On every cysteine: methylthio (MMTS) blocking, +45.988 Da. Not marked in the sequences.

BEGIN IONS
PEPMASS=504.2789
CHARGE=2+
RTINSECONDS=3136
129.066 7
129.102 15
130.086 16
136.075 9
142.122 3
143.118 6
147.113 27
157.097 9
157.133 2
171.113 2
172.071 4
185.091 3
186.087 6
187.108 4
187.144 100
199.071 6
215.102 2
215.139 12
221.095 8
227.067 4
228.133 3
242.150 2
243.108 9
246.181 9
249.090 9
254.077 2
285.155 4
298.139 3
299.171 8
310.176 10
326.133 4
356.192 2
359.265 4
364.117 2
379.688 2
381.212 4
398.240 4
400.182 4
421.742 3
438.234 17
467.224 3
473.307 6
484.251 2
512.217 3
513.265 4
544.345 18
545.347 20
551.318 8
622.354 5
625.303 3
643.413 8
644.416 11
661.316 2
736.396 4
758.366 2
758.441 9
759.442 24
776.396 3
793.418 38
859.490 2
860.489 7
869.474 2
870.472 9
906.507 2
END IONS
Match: TLGNAIGAYK (confident)
Backbone bonds with an ion: 9 of 9 | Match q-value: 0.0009 | From protein: Uncharacterized protein (Mp_1g11000, A0AAF6ANV0) | Protein positions: 691-700
Interpreted peaks:
mz,ion
129.07,internal GA
129.10,y1-18
130.09,y1-17
136.08,imm(Y)
143.12,internal LG-28
147.11,y1
171.11,internal LG
172.07,internal GN
186.09,internal NA
187.14,a2
215.14,b2
242.15,internal AIG
243.11,internal GNA
285.16,internal LGN
299.17,internal NAI
310.18,y2
356.19,internal LGNA
381.21,y3
438.23,y4
551.32,y5
622.35,y6
736.40,y7
776.40,y8-17
793.42,y8
906.51,y9

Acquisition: In terms of species, the sample is from Marchantia polymorpha. The enzyme used for digestion was trypsin. MS2 spectra: HCD, acquired on Orbitrap Exploris 480.